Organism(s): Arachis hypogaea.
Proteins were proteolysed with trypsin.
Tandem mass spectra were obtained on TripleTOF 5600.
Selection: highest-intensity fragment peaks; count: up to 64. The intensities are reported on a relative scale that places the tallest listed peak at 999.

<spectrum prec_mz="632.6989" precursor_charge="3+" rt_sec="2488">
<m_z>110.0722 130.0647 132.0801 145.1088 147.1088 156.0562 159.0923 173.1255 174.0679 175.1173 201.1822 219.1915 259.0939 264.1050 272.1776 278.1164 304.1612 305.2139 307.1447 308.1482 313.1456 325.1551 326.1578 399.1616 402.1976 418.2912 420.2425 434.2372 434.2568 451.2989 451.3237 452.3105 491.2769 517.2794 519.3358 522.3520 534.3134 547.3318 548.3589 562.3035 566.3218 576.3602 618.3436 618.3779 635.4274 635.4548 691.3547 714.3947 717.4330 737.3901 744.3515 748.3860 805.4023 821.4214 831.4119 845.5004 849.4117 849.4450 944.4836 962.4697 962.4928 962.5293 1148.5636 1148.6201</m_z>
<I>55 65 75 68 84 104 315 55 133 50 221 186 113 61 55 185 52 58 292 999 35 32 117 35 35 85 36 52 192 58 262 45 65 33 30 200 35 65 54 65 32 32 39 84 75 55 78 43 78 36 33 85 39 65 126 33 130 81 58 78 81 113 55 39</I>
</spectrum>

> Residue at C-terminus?
It is lysine (K).

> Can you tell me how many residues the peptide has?
12 amino acid residues.

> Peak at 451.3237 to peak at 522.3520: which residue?
gap=71.0283; residue=alanine (A); residue mass=71.0371

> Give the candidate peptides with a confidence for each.
(itraq8)-EGAEGTIWLLAK(itraq8) (prob. 99%)

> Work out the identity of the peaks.
159.0923	imm W
305.2139	cleaved tag
434.2568	b1
451.3237	y1
491.2769	b2
522.3520	y2
534.3134	a3
562.3035	b3
635.4274	y3
691.3547	b4
748.3860	b5
821.4214	a6
831.4119	b6-H2O
849.4117	b6
944.4836	b7-H2O
962.4928	b7

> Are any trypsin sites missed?
No site was missed.

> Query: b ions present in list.
b1, b2, b3, b4, b5, b6 and b7.

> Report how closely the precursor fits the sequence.
-12.1 ppm, based on a calculated m/z of 632.7065.

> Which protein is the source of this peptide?
Lipoxygenase (Ahy_A09g045487, A0A445BMH5), residues 501 to 512 (other genes whose proteins hold it: 4).